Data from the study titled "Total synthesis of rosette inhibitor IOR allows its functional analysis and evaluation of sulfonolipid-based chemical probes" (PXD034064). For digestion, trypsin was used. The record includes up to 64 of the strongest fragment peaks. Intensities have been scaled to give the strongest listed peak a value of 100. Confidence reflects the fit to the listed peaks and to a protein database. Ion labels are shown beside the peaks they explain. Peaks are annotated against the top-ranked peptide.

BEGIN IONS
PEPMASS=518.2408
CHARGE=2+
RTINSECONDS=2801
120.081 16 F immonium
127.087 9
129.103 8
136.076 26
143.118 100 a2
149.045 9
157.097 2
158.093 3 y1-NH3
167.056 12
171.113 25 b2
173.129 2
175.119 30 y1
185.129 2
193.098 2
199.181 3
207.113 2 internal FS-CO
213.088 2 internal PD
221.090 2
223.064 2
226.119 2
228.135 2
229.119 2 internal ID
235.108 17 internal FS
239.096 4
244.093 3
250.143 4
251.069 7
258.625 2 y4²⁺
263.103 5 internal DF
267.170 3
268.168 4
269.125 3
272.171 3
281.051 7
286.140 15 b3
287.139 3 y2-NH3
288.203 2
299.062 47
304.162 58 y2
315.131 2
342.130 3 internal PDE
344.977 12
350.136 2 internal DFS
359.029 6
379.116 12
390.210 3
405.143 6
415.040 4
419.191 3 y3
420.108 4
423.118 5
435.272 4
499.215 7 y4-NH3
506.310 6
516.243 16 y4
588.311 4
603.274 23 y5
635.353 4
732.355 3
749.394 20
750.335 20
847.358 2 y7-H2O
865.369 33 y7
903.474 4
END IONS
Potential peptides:
1) GIDFSPDER (prob. 99%)
Modified residues: none
Elemental formula: C44H66N12O17
Calculated monoisotopic mass: 1034.4669 Da
Error: +0.2 ppm
Explained intensity: 56%
Cleavages seen: 7 of 8
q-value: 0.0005
Precursor neutral mass: 1034.467 Da
Order not fixed by the main ion series: G1-I2